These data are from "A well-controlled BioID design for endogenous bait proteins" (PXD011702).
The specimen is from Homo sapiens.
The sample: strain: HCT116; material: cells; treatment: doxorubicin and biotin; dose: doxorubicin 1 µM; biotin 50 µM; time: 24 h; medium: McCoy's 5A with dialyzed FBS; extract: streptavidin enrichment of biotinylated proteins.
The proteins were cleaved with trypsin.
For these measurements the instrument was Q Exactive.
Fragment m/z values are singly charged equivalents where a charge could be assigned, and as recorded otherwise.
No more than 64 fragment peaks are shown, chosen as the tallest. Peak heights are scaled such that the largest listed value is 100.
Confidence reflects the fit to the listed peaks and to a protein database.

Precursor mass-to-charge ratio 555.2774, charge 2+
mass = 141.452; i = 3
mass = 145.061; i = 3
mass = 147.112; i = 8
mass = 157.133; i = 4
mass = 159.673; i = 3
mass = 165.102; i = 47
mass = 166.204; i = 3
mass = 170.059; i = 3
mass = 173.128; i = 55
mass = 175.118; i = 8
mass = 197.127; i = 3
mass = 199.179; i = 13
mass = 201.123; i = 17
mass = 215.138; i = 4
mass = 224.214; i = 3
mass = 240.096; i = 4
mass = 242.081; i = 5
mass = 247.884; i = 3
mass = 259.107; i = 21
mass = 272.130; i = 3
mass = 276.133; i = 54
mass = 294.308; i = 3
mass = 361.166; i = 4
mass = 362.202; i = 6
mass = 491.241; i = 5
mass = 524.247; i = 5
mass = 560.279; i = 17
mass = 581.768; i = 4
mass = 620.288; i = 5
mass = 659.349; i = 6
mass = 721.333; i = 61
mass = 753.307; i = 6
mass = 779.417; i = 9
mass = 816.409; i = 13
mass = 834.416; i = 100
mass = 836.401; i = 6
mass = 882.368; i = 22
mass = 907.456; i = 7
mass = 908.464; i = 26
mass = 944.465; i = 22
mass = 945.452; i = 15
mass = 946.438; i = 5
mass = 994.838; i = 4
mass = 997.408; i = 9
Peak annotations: 147.112 [y(1)] | 197.127 [internal LT-H2O] | 215.138 [internal LT] | 259.107 [b(2)-NH3] | 276.133 [b(2)] | 361.166 [y(6)++] | 362.202 [y(3)] | 491.241 [y(4)] | 620.288 [y(5)] | 721.333 [y(6)] | 816.409 [y(7)-H2O] | 834.416 [y(7)] | 944.465 [y(8)-H2O] | 945.452 [y(8)-NH3]
Best candidate: FQLTEENTK (prob. 99%)
Modified residues: none; Elemental formula: C48H76N12O18; Monoisotopic mass: 1108.5401 Da; Precursor mass error: +0.2 ppm; Backbone bonds with an ion: 6 of 8; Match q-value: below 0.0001; Protein: Poly(A) RNA polymerase, mitochondrial (MTPAP, Q9NVV4); Protein's organism: Homo sapiens; Precursor neutral mass: 1108.540 Da; Cleavage: one end was not made by the enzyme; Order taken from the database: F1-Q2, N7-T8